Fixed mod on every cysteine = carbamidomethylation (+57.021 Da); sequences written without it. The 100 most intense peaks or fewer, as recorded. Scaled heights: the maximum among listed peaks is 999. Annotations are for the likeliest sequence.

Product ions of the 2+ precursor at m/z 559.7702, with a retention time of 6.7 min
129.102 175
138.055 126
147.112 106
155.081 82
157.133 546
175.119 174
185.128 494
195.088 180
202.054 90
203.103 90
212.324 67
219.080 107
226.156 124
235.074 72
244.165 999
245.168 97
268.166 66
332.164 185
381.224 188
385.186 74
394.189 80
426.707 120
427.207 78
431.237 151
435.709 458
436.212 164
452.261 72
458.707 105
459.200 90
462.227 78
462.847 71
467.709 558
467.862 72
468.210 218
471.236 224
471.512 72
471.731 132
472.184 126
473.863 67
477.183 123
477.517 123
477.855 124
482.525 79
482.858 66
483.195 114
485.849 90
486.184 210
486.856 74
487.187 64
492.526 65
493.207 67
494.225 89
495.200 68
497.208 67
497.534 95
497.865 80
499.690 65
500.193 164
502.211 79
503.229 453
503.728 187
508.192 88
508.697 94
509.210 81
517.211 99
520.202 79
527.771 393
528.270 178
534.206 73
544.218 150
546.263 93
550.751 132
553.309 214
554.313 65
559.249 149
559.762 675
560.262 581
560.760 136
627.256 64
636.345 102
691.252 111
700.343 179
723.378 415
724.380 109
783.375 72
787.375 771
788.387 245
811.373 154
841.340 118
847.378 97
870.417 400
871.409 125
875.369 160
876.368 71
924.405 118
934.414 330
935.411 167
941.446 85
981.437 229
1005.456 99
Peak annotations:
129.102	y1-H2O
147.112	y1
157.133	a2
185.128	b2
219.080	internal AM(ox)
226.156	y2-H2O
235.074	internal M(ox)S
244.165	y2
245.168	y2 isotope
268.166	b3-CH4SO
332.164	b3
381.224	y3
385.186	y7-H2O++
394.189	y7++
435.709	y8-CH4SO++
436.212	y8-CH4SO++ isotope
452.261	y4
458.707	y8-H2O++
459.200	y8-NH3++
467.709	y8++
468.210	y8++ isotope
494.225	y9-H2O++
503.229	y9++
503.728	y9++ isotope
527.771	p-CH4SO++
528.270	p-CH4SO++ isotope
553.309	y5
554.313	y5 isotope
636.345	y6-CH4SO
700.343	y6
723.378	y7-CH4SO
724.380	y7-CH4SO isotope
787.375	y7
811.373	b8-CH4SO
847.378	a8
870.417	y8-CH4SO
875.369	b8
876.368	b8 isotope
934.414	y8
935.411	y8 isotope
941.446	y9-CH4SO
1005.456	y9
Candidate peptides:
* LAM(ox)SM(ox)TAHPK [near certain]
Molecular formula: C46H79N13O15S2 | Precursor error: -0.1 ppm | Matched intensity: 57% | Cleavages seen: 9 of 9 | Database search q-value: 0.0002 | Precursor neutral mass: 1117.526 Da | Stretches of unproven order: none

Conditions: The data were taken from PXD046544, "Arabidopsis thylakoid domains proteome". Origin (species): Arabidopsis thaliana. Sample conditions: strain: Col-0; genotype: wild type; material: thylakoid stroma lamellae fraction. Protein digestion was performed with trypsin. Setup: Q Exactive, HCD.